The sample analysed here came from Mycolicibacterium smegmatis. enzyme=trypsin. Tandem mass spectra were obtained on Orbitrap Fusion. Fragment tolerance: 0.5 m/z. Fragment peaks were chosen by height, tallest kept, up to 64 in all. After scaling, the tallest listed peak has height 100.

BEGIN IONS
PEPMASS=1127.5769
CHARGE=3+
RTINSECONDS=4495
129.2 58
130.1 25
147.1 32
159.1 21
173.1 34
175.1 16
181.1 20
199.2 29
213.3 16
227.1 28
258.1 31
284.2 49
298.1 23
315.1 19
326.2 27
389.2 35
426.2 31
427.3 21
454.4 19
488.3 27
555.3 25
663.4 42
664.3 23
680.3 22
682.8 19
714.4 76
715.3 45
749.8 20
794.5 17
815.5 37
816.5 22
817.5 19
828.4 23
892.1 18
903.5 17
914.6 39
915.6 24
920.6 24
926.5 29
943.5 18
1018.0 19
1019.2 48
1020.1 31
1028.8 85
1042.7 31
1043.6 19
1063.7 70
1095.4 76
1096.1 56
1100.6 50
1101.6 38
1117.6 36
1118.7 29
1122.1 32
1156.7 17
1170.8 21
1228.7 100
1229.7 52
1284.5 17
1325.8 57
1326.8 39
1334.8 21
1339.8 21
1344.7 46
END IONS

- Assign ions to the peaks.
  y1+ +K 147.1; y3+ +IE 389.2; y4+ +V 488.3; y6+ +PE 714.4; y7+ +T 815.5; y8+ +Q 943.5; y9+ +V 1042.7; b3+ +SIP 298.1; b4+ +R 454.4; b6+ +PE 680.3; b8+ +YA 914.6; b9+ +W 1100.6; b15++ 892.1; b16++ +G 920.6; y1-H2O+ 129.2; y8-NH3+ 926.5; a2+ 173.1; y18++ or b18++ 1028.8; y10+ or b10+ 1228.7; y11+ or b11+ 1325.8; Imm-W 159.1; y6+ iso1 715.3; y7+ iso1 816.5; b8+ iso1 915.6; y9+ iso1 1043.6; b9+ iso1 1101.6

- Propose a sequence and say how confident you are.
  SIPRPEYAWKPTVQEGSEPWVQTPEVIEK (prob. 99%)

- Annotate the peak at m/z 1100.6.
  m/z 1100.6 is assigned as b9+, that is, the first 9 residues (SIPRPEYAW), charge 1+.

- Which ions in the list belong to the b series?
  b3, b4, b6, b8, b9, b15 and b16.

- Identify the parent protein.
  Methionine aminopeptidase (map, I7FJS2), residues 21 to 49.

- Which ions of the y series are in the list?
  y1, y3, y4, y6, y7, y8 and y9.